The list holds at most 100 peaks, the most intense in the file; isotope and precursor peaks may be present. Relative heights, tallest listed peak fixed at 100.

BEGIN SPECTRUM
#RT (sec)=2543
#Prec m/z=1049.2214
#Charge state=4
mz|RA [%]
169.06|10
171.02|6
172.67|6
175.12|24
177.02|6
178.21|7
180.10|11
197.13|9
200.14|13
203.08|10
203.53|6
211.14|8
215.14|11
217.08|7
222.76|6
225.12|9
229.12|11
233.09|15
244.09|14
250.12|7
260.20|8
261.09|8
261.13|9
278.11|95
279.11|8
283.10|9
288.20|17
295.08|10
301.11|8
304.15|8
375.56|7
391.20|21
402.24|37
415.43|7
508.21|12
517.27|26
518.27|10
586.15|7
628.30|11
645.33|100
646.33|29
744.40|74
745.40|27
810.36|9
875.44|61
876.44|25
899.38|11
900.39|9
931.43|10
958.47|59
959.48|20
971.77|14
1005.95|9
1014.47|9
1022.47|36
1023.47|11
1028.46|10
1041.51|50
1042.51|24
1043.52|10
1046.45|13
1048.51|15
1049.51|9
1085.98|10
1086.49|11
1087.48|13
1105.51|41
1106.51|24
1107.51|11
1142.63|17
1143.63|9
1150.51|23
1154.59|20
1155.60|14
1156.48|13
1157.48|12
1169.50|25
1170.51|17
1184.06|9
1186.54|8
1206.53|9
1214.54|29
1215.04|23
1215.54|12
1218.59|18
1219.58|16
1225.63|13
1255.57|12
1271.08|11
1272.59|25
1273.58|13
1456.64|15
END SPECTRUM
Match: YNIQSEDFKFPGHTDYLDQELEGNALM(+15.99)M(+15.99)MVQDNLR
Match probability: 0.95
Modified residues: oxidation on M27 and oxidation on M28
Elemental formula: C181H273N47O62S3
Matched intensity: 67%
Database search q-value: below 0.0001
Species: Flavobacterium johnsoniae
Explained peaks: 175.12 = y_1; 217.08 = int. SE; 229.12 = int. LD; 244.09 = int. DQ; 250.12 = a_2; 261.09 = b_2-NH3; 261.13 = int. LM(+15.99); 278.11 = b_2; 279.11 = b_2 M+1; 283.10 = int. EGN-H2O; 288.20 = y_2; 295.08 = int. M(+15.99)M(+15.99); 301.11 = int. EGN; 391.20 = b_3; 402.24 = y_3; 508.21 = int. PGHTD; 517.27 = y_4; 518.27 = y_4 M+1; 628.30 = y_5-NH3; 645.33 = y_5; 646.33 = y_5 M+1; 744.40 = y_6; 745.40 = y_6 M+1; 875.44 = y_7; 876.44 = y_7 M+1; 958.47 = y_8-CH4SO; 959.48 = y_8-CH4SO M+1; 1022.47 = y_8; 1023.47 = y_8 M+1; 1085.98 = b_18^2+; 1086.49 = b_18^2+ M+1; 1105.51 = y_9-CH4SO; 1106.51 = y_9-CH4SO M+1; 1107.51 = y_9-CH4SO M+2; 1169.50 = y_9; 1170.51 = y_9 M+1; 1214.54 = b_20^2+; 1215.04 = b_20^2+ M+1; 1215.54 = b_20^2+ M+2; 1218.59 = y_10-CH4SO; 1219.58 = y_10-CH4SO M+1; 1271.08 = b_21^2+; 1272.59 = b_10; 1273.58 = b_10 M+1; 1456.64 = b_25^2+

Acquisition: The sample was taken from Flavobacterium johnsoniae UW101. The sample: strain: UW101; material: soluble fraction; extract: SDS-PAGE gel bands, trypsin digest. Proteolysis was carried out with trypsin. Data acquired on Orbitrap Fusion Lumos.